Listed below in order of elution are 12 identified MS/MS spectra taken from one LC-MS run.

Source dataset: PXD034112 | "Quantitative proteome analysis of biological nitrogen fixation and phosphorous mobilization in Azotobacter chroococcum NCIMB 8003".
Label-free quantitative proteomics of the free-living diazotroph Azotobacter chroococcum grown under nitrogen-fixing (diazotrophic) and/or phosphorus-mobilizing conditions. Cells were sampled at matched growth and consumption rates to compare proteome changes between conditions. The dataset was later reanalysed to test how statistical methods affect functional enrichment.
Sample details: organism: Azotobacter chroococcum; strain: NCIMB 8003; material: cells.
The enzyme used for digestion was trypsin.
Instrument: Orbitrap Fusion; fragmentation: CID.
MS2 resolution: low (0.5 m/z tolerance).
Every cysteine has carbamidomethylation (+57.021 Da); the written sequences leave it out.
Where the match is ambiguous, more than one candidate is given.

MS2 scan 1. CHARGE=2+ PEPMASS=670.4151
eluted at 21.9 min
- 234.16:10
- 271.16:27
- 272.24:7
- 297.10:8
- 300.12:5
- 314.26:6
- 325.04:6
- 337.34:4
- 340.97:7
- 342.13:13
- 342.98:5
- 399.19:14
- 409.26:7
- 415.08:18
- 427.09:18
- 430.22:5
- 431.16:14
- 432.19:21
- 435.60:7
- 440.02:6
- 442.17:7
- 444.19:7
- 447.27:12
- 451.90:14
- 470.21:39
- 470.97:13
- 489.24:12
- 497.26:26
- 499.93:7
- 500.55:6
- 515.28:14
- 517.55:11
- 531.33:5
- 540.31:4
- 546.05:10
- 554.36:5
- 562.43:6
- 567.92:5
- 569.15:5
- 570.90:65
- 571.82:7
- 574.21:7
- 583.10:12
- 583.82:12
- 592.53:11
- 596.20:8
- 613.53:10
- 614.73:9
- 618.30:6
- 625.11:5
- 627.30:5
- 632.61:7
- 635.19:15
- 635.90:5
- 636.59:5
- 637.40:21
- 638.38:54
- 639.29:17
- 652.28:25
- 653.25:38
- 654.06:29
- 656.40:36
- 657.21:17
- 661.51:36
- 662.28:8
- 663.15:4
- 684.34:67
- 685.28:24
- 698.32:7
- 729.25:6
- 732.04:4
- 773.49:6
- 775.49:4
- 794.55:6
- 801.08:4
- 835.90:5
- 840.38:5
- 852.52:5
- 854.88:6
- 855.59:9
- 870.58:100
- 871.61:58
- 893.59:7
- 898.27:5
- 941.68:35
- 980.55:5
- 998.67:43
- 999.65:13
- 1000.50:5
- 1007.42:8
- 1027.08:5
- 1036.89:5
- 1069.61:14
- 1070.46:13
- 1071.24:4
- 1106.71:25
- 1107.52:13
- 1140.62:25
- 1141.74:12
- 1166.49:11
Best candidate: AKAAGAPVKVNVSK
Confidence: confident, 99%
Not ruled out: n/a
Mass error: +12.9 ppm
Fragment matches:
234.16  y(2)
447.27  y(4)
773.49  y(7)
870.58  y(8)
941.68  y(9)
998.67  y(10)
1069.61  y(11)
1140.62  y(12)
570.90  y(12) 2+
635.19  y(13) 2+
271.16  b(3)
342.13  b(4)
399.19  b(5)
470.21  b(6)
794.55  b(9)
893.59  b(10)
1106.71  b(12)
430.22  y(4)-NH3
656.40  y(6)-H2O
852.52  y(8)-H2O
980.55  y(10)-H2O
314.26  a(4)
661.51  parent-H2O 2+
657.21  y(6)-H2O M+1
871.61  y(8) M+1
999.65  y(10) M+1
1107.52  b(12) M+1
1141.74  y(12) M+1

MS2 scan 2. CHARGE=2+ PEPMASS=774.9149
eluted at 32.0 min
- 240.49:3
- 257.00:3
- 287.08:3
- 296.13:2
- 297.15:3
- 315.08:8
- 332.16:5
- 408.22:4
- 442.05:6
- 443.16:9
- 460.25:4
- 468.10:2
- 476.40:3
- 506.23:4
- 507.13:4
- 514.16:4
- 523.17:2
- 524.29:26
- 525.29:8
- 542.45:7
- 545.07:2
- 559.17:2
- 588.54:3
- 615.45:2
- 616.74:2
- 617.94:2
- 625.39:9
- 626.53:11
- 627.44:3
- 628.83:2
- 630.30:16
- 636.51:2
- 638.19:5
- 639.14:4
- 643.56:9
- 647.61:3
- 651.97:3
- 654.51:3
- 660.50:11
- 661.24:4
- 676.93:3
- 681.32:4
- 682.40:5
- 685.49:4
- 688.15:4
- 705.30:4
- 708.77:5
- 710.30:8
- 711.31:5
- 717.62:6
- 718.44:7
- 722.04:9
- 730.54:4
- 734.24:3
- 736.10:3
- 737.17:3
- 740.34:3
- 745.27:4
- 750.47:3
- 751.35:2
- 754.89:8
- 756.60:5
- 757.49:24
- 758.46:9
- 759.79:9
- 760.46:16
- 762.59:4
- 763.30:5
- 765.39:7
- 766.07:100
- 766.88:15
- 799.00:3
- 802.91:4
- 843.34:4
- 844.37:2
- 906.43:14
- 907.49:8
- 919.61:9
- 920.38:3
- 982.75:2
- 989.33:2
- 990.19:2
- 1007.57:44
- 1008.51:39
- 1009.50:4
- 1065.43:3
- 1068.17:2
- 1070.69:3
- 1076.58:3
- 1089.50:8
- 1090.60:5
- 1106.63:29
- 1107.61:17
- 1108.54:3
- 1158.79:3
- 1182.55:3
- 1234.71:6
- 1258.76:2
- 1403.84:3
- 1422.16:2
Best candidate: EGQKVTFEAVQGQK
Confidence: confident, 99%
Not ruled out: n/a
Mass error: +13.5 ppm
Fragment matches:
332.16  y(3)
460.25  y(4)
630.30  y(6)
906.43  y(8)
1007.57  y(9)
1106.63  y(10)
1234.71  y(11)
710.30  y(13) 2+
443.16  b(4)
643.56  b(6)
919.61  b(8)
297.15  b(3)-H2O
524.29  b(5)-H2O
625.39  b(6)-H2O
626.53  b(6)-NH3
287.08  a(3)
615.45  a(6)
766.07  parent-H2O 2+
627.44  b(6)-NH3 M+1
907.49  y(8) M+1
1107.61  y(10) M+1

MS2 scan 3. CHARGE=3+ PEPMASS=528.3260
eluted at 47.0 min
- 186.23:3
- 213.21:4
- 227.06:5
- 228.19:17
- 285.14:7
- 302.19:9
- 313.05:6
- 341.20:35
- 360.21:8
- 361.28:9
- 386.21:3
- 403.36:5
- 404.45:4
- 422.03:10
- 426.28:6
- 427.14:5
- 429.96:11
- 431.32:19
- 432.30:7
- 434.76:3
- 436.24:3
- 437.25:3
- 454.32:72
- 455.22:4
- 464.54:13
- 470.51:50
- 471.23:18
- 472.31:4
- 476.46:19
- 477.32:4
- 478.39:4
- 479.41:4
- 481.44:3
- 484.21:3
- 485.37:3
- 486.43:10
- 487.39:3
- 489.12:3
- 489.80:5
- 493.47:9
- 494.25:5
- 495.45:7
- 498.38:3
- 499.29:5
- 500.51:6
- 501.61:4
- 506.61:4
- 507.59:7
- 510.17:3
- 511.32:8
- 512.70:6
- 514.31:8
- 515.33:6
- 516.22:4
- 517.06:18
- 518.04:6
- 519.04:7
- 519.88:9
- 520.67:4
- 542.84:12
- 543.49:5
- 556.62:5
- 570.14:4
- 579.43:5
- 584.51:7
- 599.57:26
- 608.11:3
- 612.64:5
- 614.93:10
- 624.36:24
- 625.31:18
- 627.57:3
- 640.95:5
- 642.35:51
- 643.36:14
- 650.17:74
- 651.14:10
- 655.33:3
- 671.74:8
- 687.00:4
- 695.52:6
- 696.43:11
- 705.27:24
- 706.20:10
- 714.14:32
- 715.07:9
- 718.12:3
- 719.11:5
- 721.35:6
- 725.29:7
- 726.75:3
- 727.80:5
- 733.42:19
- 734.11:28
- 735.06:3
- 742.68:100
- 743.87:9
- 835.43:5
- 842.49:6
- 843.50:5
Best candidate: VGQTLLLHHLPNLK
Confidence: confident, 99%
Not ruled out: n/a
Mass error: +13.0 ppm
Fragment matches:
471.23  y(4)
721.35  y(6)
361.28  y(6) 2+
429.96  y(7) 2+
486.43  y(8) 2+
542.84  y(9) 2+
599.57  y(10) 2+
650.17  y(11) 2+
714.14  y(12) 2+
476.46  y(12) 3+
742.68  y(13) 2+
285.14  b(3)
386.21  b(4)
499.29  b(5)
472.31  y(4) M+1

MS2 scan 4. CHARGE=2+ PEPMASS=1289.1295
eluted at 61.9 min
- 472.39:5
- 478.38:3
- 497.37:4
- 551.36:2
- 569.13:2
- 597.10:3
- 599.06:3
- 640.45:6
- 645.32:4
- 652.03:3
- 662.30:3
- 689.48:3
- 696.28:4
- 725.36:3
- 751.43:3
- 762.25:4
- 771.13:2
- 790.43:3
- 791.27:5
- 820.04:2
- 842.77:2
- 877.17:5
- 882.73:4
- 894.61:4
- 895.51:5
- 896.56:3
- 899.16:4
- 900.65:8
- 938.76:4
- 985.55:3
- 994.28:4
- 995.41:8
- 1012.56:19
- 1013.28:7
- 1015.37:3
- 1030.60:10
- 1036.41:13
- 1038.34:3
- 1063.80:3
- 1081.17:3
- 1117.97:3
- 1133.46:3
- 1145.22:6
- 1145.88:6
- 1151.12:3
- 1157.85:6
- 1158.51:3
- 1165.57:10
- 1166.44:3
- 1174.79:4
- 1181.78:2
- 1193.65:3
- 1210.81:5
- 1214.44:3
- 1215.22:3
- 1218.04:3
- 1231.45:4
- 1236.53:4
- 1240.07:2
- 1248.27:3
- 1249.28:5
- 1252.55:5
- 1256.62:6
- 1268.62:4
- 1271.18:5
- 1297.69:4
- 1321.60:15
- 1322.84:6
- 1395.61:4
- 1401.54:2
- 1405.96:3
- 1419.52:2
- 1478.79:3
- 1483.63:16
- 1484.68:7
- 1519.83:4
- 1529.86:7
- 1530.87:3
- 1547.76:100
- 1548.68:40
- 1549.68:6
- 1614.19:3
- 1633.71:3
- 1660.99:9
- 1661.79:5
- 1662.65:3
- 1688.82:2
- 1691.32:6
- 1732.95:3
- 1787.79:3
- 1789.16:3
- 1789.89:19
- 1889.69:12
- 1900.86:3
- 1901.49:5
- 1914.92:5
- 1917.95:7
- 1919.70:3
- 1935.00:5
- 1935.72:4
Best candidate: TTDVTGNVELPEGVEM(ox)VM(ox)PGDNIK
Confidence: confident, 99%
Not ruled out: n/a
Mass error: +17.8 ppm
Fragment matches:
790.43  y(7)
1036.41  y(9)
1165.57  y(10)
1321.60  y(12)
1547.76  y(14)
1660.99  y(15)
1789.89  y(16)
689.48  b(7)
1030.60  b(10)
1256.62  b(12)
1688.82  b(16)
1787.79  b(17)
1935.00  b(18)
1012.56  b(10)-H2O
1395.61  b(14)-NH3
1917.95  b(18)-NH3
1166.44  y(10) M+1
1548.68  y(14) M+1

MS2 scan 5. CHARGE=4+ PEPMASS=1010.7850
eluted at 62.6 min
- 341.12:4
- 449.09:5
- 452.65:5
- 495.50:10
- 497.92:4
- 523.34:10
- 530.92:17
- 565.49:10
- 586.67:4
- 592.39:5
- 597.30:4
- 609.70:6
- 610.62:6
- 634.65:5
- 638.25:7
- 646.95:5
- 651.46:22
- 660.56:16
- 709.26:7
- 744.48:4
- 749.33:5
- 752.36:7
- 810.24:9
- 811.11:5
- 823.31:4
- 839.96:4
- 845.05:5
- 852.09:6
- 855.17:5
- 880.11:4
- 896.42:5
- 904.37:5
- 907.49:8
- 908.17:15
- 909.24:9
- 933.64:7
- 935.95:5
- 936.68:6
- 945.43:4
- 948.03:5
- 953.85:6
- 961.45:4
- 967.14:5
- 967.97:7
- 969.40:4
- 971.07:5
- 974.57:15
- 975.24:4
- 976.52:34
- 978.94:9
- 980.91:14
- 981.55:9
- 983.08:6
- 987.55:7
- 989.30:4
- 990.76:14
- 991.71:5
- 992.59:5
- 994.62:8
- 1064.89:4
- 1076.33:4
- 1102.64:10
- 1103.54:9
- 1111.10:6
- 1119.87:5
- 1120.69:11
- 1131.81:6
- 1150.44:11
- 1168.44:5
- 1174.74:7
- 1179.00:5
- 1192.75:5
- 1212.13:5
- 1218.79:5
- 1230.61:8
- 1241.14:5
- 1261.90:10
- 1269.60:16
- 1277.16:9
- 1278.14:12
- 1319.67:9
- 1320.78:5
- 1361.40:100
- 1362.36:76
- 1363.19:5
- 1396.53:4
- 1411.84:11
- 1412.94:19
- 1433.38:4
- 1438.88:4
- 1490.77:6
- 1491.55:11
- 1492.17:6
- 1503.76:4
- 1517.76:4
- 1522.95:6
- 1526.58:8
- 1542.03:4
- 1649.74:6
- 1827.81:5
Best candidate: KHSGLAGPGAIASATPAPVHEFVLLDSDKAPQNWSIDSR
Confidence: probable, 90%
Not ruled out: n/a
Mass error: +13.8 ppm
Fragment matches:
1102.64  y(9)
1503.76  y(13)
810.24  y(14) 2+
1277.16  y(22) 2+
1361.40  y(24) 2+
1411.84  y(25) 2+
1490.77  y(27) 2+
994.62  y(27) 3+
1526.58  y(28) 2+
523.34  b(5)
651.46  b(7)
495.50  b(11) 2+
530.92  b(12) 2+
1218.79  b(14)
1319.67  b(15)
660.56  b(15) 2+
1269.60  b(26) 2+
987.55  y(8)-H2O
908.17  y(24) 3+ or b(28)-H2O 3+
1320.78  b(15) M+1

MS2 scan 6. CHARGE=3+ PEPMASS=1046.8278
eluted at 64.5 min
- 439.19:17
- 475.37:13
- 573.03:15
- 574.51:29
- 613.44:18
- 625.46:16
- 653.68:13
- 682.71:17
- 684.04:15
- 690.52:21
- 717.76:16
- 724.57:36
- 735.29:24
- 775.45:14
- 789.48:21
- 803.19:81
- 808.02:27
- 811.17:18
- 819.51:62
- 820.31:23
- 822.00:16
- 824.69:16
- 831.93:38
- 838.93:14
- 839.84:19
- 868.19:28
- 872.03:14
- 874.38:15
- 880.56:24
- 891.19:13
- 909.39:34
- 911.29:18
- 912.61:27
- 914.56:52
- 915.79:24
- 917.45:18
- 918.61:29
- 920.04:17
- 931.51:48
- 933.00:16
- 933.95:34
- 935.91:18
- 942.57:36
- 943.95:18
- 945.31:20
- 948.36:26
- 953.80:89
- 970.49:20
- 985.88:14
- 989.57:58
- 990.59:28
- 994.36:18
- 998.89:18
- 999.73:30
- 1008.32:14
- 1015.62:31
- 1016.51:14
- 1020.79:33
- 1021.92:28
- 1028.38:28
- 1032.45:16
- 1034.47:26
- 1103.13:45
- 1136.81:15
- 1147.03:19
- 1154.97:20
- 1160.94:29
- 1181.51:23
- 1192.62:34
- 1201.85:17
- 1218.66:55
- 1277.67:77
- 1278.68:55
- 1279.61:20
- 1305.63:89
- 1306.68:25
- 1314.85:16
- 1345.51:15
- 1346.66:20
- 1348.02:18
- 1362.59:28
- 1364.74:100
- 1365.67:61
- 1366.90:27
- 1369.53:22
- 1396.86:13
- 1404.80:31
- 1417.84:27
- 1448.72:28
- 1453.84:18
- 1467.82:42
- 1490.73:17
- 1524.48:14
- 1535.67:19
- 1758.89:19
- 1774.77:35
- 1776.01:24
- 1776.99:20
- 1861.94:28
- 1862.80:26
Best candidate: FWRVDDDEELGQNGISPFDDNDKDALK
Confidence: confident, 99%
Not ruled out: n/a
Mass error: +12.8 ppm
Fragment matches:
574.51  y(5)
918.61  y(8)
1277.67  y(11)
1364.74  y(12)
1103.13  y(20) 2+
1160.94  y(21) 2+
819.51  b(6)
1192.62  b(9)
1305.63  b(10)
653.68  b(10) 2+
1362.59  b(11)
1490.73  b(12)
803.19  b(13) 2+
1774.77  b(15)
1861.94  b(16)
931.51  b(16) 2+
1404.80  b(24) 2+
1346.66  y(12)-H2O
917.45  y(17) 2+ or b(7)-NH3
1278.68  y(11) M+1
1306.68  b(10) M+1
1365.67  y(12) M+1
1862.80  b(16) M+1

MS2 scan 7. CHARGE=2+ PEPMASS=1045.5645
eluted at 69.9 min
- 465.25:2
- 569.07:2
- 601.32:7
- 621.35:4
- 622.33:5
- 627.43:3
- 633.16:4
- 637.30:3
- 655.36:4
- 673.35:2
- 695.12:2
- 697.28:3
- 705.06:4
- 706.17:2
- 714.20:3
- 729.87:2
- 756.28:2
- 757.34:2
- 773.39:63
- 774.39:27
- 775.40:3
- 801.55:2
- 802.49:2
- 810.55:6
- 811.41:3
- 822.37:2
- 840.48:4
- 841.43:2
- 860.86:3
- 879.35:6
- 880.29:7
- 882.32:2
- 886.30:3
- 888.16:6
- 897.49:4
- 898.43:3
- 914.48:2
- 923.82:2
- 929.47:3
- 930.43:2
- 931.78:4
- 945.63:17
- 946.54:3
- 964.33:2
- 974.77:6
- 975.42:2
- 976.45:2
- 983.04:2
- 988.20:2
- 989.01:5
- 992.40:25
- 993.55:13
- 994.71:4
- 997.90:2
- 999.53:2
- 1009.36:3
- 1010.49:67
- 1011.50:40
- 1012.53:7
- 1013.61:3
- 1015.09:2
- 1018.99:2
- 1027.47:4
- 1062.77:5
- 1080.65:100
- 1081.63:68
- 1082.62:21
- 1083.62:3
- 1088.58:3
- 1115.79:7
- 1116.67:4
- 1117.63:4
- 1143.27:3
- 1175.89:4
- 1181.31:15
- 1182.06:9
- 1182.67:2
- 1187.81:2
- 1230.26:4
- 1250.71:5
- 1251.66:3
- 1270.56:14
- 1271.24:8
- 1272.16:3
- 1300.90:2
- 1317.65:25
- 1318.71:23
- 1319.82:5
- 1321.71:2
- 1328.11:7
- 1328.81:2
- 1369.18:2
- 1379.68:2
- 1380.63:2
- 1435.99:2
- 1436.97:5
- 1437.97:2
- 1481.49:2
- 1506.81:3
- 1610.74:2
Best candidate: EAPASGAAGGAGIPPIPPVDFAK
Confidence: probable, 90%
Not ruled out: n/a
Mass error: +14.4 ppm
Fragment matches:
773.39  y(7)
1080.65  y(10)
1250.71  y(12)
1321.71  y(13)
1506.81  y(16)
945.63  y(21) 2+
655.36  b(8)
840.48  b(11)
897.49  b(12)
1010.49  b(13)
1317.65  b(16)
637.30  b(8)-H2O
822.37  b(11)-H2O
879.35  b(12)-H2O
992.40  b(13)-H2O
627.43  a(8)
774.39  y(7) M+1
841.43  b(11) M+1
993.55  b(13)-H2O M+1
1011.50  b(13) M+1
1081.63  y(10) M+1
1251.66  y(12) M+1
1318.71  b(16) M+1

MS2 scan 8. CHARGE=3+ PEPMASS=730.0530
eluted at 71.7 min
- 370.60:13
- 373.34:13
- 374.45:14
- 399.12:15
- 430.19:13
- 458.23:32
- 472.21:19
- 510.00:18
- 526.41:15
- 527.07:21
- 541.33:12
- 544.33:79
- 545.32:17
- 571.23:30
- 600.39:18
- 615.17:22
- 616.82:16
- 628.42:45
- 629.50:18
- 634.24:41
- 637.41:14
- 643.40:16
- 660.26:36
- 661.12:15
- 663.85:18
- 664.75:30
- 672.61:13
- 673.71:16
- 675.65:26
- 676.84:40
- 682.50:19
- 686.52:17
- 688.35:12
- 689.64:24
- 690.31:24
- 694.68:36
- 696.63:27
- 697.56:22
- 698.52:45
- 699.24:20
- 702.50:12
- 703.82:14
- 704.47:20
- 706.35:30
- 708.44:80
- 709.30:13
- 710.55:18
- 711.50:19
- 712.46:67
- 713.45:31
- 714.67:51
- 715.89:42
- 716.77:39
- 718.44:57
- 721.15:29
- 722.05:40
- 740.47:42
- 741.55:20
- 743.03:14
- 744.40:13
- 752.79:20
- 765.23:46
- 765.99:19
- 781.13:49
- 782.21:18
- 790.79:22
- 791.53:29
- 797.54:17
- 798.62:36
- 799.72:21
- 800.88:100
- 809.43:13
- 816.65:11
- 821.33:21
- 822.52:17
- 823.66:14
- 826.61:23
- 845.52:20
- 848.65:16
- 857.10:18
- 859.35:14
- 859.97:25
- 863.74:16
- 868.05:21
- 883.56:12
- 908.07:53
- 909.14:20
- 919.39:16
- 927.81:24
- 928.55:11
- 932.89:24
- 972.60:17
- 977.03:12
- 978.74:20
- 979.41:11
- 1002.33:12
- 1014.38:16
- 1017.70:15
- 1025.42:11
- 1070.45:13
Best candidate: AMAVVGVDPSIMGYGPVPATQK
Confidence: probable, 90%
Not ruled out: n/a
Mass error: +13.9 ppm
Fragment matches:
544.33  y(5)
643.40  y(6)
740.47  y(7)
797.54  y(8)
1017.70  y(10)
781.13  y(15) 2+
373.34  b(4)
472.21  b(5)
628.42  b(7)
696.63  b(14) 2+
545.32  y(5) M+1
629.50  b(7) M+1
741.55  y(7) M+1

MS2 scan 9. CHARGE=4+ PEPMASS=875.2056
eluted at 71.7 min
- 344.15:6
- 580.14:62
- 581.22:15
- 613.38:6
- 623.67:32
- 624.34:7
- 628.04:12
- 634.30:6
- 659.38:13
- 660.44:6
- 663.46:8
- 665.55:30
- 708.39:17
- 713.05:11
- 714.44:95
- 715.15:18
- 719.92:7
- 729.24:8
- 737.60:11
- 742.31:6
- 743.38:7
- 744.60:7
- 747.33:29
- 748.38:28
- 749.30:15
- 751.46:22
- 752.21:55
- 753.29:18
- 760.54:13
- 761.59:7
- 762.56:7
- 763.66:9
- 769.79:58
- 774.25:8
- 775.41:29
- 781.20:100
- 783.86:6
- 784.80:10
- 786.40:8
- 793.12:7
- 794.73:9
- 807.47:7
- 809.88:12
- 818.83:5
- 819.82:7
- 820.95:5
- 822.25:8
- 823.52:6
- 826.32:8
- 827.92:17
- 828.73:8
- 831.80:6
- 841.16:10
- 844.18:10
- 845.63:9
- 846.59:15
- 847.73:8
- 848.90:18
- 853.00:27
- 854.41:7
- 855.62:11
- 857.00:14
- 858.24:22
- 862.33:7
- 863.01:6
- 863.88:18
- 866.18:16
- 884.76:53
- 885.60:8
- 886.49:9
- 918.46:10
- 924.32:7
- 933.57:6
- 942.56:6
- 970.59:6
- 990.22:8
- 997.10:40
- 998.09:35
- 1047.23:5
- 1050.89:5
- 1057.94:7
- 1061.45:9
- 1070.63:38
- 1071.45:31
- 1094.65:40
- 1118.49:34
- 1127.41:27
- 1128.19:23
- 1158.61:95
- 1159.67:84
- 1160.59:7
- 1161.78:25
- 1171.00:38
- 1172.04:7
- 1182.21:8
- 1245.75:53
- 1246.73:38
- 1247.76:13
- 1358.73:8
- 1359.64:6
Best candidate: GGSTELAKEIAMHVAASNPQFLSPSQVSEEAIAK
Confidence: confident, 99%
Not ruled out: n/a
Mass error: +12.1 ppm
Fragment matches:
747.33  y(7)
846.59  y(8)
1061.45  y(10)
1158.61  y(11)
580.14  y(11) 2+
1245.75  y(12)
623.67  y(12) 2+
1358.73  y(13)
866.18  y(16) 2+
663.46  b(13) 2+
713.05  b(14) 2+
783.86  b(16) 2+
884.76  b(18) 2+
997.10  b(20) 2+
1070.63  b(21) 2+
714.44  b(21) 3+
1127.41  b(22) 2+
1171.00  b(23) 2+
1094.65  b(32) 3+
1161.78  b(23)-H2O 2+
847.73  y(8) M+1
1159.67  y(11) M+1
1246.73  y(12) M+1
1359.64  y(13) M+1

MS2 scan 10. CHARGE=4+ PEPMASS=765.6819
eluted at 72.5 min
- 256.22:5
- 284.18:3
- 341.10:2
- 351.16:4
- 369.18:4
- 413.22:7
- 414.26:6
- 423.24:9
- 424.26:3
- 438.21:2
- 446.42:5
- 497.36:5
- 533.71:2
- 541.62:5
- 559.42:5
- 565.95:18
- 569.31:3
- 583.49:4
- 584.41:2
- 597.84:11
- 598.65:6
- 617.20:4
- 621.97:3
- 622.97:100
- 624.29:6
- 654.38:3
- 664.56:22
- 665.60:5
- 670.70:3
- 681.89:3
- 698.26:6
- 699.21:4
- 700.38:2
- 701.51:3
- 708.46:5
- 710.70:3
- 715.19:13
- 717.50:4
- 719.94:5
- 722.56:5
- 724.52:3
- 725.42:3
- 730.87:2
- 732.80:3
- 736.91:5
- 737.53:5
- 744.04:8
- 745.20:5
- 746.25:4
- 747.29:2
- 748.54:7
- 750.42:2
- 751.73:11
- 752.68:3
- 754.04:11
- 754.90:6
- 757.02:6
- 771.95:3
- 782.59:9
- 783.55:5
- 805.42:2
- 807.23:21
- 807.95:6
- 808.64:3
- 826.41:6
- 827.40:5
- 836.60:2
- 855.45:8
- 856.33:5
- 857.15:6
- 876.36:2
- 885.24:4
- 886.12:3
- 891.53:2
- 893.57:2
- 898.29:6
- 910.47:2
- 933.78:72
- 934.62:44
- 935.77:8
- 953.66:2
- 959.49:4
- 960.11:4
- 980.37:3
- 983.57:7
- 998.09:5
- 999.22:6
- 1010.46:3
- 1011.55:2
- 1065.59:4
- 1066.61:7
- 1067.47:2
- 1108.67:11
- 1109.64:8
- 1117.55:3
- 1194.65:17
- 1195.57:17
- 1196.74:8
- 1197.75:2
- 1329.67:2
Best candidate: LAALKPGMPWEPGVALTPLPEPGKSDFLK
Confidence: confident, 99%
Not ruled out: n/a
Mass error: +13.7 ppm
Fragment matches:
737.53  y(6)
891.53  y(8)
1117.55  y(10)
664.56  y(12) 2+
807.23  y(15) 2+
933.78  y(18) 2+
622.97  y(18) 3+
855.45  y(24) 3+
256.22  b(3)
497.36  b(5)
782.59  b(8)
1065.59  b(10)
1194.65  b(11)
597.84  b(11) 2+
751.73  b(15)-NH3 2+
715.19  y(13) 2+ or b(14)-H2O 2+
783.55  b(8) M+1

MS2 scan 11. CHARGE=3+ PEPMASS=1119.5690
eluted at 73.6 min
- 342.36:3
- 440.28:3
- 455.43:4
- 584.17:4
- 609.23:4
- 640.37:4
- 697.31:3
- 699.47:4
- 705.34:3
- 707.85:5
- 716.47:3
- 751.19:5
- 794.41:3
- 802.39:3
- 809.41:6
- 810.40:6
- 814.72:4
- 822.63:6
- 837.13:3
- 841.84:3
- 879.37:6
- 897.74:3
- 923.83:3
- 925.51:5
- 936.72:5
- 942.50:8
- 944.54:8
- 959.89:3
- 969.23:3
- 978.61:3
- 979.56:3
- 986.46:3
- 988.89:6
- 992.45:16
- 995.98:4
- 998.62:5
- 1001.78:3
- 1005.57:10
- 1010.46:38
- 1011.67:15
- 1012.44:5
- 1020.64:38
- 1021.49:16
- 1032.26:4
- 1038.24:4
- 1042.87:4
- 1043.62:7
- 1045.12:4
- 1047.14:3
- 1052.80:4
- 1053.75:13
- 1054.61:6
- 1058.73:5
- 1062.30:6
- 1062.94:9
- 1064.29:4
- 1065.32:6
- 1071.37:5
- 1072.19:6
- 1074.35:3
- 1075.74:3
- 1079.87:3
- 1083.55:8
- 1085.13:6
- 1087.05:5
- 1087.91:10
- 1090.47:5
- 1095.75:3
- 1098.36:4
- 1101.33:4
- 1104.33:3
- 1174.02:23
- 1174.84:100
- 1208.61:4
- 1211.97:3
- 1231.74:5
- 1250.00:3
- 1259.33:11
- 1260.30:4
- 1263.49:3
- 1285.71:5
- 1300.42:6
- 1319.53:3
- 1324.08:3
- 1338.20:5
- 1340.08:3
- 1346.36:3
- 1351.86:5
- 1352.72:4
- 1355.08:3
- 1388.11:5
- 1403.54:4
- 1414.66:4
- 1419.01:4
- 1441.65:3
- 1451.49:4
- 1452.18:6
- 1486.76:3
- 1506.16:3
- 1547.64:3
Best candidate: EAPASGAAGGAGIPPIPPVDFAKYGEVEEVAM(ox)SR
Confidence: probable, 90%
Not ruled out: n/a
Mass error: +13.6 ppm
Fragment matches:
1020.64  y(18) 2+
1174.02  y(21) 2+
1259.33  y(23) 2+
584.17  b(7)
1010.46  b(13)
1414.66  b(17)
992.45  b(13)-H2O

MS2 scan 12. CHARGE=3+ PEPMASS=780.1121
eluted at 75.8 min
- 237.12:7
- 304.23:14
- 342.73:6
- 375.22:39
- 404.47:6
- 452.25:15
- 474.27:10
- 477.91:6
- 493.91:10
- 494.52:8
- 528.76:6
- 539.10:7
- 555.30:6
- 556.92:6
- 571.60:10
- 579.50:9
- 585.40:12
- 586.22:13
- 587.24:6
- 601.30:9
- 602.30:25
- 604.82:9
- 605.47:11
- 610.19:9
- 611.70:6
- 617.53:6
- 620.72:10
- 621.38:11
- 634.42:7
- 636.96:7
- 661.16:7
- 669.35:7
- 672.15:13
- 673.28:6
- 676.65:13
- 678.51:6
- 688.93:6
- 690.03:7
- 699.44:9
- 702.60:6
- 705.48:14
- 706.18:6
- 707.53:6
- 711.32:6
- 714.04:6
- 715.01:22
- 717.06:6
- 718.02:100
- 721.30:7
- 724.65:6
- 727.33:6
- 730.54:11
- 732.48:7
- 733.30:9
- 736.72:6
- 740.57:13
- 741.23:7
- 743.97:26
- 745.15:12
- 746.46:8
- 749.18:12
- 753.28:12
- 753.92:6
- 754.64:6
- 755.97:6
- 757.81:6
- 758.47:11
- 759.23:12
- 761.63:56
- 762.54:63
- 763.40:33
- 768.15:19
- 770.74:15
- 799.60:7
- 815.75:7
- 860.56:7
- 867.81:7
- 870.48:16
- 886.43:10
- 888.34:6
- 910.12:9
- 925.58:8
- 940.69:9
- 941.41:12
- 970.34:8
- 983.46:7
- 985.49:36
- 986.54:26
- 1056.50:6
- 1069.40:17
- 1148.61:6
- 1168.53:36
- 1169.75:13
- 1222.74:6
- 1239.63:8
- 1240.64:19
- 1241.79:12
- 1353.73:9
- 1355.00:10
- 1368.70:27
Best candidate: EIDGGLQTLELALPAIVTTDLR
Confidence: probable, 90%
Not ruled out: n/a
Mass error: +15.1 ppm
Fragment matches:
605.47  y(5)
985.49  y(9)
762.54  y(14) 2+
1056.50  b(10)
1240.64  b(12)
620.72  b(12) 2+
1353.73  b(13)
761.63  b(15) 2+
870.48  y(8)-H2O
986.54  y(9) M+1
1241.79  b(12) M+1